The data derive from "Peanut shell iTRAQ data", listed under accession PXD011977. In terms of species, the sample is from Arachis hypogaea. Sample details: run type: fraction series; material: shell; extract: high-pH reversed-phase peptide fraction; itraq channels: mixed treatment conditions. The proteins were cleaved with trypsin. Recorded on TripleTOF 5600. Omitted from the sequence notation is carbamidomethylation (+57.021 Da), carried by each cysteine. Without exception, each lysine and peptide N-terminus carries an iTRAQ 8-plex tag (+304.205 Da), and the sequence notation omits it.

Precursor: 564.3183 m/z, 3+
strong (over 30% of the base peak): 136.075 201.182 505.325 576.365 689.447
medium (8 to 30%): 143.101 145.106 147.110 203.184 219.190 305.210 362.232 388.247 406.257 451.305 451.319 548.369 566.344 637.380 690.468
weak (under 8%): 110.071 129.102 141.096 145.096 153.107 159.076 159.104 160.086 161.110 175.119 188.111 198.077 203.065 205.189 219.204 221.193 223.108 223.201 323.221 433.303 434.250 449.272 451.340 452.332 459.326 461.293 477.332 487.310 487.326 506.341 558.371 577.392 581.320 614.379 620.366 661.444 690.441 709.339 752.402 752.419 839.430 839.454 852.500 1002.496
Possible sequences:
1. TVAIYSDADK (confidence 0.99)
Modified residues: only the fixed ones; Molecular formula: C61[13C]14H123N17[15N]2O24; Matched intensity: 55%; Bonds covered: 9 of 9; Protein match: Methylcrotonoyl-CoA carboxylase subunit alpha (Ahy_A02g008765, A0A445EFE9); Location: 78-87; Taxon: Arachis hypogaea; Observed mass: 1689.933 Da; Order not shown by the fragments: none
Peak identities:
* 136.075 = immonium Y
* 203.065 = internal-SD
* 305.210 = whole tag
* 406.257 = b1
* 433.303 = y1-H2O
* 451.319 = y1
* 477.332 = a2
* 487.326 = b2-H2O
* 505.325 = b2
* 548.369 = a3
* 566.344 = y2
* 576.365 = b3
* 620.366 = y3-NH3
* 637.380 = y3
* 689.447 = b4
* 752.402 = y4
* 839.430 = y5
* 852.500 = b5
* 1002.496 = y6